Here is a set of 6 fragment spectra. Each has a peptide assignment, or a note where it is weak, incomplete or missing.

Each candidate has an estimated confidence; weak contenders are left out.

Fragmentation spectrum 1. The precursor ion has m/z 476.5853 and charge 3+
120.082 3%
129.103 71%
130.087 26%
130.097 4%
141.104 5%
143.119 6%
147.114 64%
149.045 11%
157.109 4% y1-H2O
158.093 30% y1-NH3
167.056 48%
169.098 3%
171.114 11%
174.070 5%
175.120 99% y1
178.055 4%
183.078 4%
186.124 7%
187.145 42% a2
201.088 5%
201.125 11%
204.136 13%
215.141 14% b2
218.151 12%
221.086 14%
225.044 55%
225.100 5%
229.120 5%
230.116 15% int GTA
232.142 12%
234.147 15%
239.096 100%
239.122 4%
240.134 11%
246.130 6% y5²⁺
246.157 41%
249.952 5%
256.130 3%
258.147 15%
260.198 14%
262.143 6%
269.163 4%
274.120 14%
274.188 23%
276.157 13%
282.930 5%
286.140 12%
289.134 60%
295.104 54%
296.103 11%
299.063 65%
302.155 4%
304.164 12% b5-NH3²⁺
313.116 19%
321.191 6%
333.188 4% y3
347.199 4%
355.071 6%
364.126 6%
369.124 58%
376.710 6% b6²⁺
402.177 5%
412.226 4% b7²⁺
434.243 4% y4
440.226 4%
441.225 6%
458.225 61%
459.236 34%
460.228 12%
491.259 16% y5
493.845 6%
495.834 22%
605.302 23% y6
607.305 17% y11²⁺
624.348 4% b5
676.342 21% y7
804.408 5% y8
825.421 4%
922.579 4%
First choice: TLK(cam)SHQANGTASR - 0.40 or TLKSH(cam)QANGTASR - 0.35 or none of these - 0.25

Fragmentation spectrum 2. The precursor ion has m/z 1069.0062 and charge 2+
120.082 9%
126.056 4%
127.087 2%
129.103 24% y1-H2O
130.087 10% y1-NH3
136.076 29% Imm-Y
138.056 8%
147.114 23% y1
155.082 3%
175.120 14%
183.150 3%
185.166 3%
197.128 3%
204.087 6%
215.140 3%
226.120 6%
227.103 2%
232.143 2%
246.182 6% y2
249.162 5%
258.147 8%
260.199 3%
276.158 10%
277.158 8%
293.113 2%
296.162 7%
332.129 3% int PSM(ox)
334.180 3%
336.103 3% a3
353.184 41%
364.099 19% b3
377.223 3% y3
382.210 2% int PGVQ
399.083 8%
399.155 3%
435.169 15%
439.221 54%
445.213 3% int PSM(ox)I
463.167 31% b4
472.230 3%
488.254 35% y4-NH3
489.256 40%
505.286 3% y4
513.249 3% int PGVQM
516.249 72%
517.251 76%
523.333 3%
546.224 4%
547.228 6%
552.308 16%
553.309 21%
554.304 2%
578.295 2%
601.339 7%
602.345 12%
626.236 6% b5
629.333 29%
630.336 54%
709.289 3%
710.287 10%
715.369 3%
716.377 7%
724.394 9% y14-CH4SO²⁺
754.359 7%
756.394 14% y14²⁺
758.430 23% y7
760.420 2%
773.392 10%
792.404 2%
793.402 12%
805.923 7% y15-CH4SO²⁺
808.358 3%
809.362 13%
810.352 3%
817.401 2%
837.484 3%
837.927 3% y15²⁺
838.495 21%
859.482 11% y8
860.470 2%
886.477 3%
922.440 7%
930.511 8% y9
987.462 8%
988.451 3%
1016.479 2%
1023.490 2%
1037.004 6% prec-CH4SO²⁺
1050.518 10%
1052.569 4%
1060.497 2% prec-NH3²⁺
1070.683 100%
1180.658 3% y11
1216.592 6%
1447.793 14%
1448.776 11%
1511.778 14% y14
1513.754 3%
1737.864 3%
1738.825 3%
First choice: C(pyrocam)GYVYPSM(ox)IHATPGVQMVK - 0.70 or none of these - 0.30

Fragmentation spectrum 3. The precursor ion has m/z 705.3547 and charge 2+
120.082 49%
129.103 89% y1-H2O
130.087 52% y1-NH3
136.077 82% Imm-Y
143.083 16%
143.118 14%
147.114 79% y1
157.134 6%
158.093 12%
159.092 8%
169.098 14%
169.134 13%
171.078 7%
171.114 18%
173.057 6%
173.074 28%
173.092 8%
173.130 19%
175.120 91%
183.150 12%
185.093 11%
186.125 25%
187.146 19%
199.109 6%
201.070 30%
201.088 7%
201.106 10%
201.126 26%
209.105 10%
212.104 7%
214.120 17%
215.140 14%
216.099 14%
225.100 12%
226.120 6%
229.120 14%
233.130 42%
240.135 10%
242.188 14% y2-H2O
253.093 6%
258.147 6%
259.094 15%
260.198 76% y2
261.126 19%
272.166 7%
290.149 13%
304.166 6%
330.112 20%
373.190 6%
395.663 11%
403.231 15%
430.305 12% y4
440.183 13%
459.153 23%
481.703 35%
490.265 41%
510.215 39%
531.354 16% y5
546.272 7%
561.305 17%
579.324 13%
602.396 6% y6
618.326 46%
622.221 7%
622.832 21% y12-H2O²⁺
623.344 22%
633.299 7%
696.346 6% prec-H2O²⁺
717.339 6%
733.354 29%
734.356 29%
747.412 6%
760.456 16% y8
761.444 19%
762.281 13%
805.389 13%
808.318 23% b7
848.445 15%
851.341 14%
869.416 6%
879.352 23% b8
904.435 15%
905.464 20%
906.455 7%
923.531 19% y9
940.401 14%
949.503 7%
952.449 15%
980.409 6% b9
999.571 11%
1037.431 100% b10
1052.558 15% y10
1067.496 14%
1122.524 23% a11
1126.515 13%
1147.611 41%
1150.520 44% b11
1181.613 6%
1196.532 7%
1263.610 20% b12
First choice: M(ox)VE(-h2o)EYSAATGILK - 0.65 or M(ox)VEE(-h2o)YSAATGILK - 0.05 or none of these - 0.30

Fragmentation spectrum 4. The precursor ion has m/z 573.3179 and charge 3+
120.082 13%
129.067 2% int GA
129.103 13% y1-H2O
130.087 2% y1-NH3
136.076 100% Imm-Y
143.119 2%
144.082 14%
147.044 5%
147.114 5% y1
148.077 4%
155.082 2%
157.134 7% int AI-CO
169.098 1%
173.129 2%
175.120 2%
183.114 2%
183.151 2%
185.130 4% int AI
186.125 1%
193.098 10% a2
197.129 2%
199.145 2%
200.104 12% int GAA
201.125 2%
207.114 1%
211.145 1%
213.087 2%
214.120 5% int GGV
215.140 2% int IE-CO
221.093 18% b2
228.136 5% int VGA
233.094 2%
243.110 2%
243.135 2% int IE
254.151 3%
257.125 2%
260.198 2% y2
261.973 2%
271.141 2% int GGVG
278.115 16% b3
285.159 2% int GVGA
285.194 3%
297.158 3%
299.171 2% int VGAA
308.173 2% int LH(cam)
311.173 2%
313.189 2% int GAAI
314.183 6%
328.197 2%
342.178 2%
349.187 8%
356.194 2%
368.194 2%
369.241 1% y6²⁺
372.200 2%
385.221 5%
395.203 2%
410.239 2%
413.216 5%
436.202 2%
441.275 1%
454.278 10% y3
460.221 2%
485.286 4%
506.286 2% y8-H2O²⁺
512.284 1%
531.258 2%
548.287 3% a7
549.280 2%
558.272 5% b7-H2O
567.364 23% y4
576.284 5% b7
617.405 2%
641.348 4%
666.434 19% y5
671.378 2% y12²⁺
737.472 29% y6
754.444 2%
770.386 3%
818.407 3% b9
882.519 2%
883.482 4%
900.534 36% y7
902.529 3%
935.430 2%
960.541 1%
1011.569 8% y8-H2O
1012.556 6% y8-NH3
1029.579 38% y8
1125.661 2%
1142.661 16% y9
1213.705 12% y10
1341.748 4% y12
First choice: YGGVGAAIEYAVLH(cam)LK - 0.90
PTMs: carbamidomethylation on H14
Monoisotopic mass: 1716.9199 Da
Share of listed intensity explained: 74%
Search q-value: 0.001

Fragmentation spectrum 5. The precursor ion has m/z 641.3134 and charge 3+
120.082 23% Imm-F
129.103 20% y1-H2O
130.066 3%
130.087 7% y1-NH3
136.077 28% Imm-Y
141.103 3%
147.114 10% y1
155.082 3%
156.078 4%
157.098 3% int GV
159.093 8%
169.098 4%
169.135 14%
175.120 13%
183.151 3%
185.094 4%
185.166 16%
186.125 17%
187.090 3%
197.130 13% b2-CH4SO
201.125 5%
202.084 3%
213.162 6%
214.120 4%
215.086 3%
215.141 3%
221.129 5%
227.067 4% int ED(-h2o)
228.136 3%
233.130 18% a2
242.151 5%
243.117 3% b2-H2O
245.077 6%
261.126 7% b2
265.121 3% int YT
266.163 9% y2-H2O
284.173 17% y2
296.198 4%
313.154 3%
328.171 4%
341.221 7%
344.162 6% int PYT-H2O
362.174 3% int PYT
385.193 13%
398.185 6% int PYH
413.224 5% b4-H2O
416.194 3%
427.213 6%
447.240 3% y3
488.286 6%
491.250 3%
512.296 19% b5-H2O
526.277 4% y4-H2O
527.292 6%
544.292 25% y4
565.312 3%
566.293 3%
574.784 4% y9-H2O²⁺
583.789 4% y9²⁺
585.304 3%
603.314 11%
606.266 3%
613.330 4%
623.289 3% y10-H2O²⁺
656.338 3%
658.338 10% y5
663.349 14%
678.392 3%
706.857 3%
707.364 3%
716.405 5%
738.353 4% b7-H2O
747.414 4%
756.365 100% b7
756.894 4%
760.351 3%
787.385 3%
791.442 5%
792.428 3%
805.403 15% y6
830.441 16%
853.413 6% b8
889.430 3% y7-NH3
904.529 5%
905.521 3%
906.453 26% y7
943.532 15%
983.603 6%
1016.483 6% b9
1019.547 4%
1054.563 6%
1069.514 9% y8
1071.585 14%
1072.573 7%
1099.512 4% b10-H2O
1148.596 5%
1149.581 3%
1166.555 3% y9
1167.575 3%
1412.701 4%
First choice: M(ox)LLGVED(-h2o)PYTFNPYHK - 0.40 or M(ox)LLGVE(-h2o)DPYTFNPYHK - 0.30 or none of these - 0.30

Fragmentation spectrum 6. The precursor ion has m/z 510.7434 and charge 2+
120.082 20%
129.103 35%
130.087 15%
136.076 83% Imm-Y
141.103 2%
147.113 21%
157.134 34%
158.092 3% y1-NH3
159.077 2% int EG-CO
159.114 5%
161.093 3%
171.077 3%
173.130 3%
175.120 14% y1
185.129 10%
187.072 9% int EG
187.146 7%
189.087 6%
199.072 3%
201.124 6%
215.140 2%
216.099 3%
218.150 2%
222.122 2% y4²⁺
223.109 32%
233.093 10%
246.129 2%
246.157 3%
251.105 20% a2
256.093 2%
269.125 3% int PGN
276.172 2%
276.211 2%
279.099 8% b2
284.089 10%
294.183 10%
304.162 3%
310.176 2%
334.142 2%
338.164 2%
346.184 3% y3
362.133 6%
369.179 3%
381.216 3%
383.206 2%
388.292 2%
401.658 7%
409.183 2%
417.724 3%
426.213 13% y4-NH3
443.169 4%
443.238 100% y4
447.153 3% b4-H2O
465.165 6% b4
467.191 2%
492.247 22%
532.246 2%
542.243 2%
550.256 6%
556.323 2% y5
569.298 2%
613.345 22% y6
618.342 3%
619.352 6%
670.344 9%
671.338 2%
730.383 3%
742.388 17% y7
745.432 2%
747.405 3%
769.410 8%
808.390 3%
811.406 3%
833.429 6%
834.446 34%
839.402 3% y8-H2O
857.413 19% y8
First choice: YS(fo)EGIPGNR - 0.85 or none of these - 0.15
PTMs: formylation on S2
Monoisotopic mass: 1019.4672 Da
Share of listed intensity explained: 45%
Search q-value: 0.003

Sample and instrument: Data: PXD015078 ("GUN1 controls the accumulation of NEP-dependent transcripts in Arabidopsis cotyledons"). Source species: Arabidopsis thaliana. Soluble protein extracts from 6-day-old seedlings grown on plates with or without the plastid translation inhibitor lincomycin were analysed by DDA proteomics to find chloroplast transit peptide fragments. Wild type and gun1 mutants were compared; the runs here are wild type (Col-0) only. Enzymatic digestion was performed using trypsin. The spectra were recorded on Q Exactive.